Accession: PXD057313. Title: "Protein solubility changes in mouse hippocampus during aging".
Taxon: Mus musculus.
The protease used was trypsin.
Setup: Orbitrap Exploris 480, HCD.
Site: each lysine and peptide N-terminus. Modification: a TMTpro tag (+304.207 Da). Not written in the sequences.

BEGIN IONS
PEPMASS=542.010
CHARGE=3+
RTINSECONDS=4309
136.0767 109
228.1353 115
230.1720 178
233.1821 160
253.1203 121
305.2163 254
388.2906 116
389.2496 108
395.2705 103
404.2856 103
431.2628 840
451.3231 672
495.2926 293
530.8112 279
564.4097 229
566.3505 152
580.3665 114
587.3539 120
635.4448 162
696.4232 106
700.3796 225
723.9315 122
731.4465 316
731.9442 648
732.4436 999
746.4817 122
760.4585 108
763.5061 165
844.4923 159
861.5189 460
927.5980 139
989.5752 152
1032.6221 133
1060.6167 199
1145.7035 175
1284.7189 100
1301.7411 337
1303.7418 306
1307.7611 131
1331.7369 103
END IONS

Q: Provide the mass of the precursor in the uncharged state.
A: 1623.008 Da, obtained as 3 × (m/z − 1.00728).

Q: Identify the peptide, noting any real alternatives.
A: RITADQALK
Confidence: high

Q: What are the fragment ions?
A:
305.2163 → whole tag
431.2628 → b5++
451.3231 → y1+
495.2926 → b6++
530.8112 → b7++
564.4097 → y2+
587.3539 → b8++
635.4448 → y3+
763.5061 → y4+
844.4923 → b5-NH3+
861.5189 → b5+
989.5752 → b6+
1032.6221 → a7+
1060.6167 → b7+
1145.7035 → y8-H2O+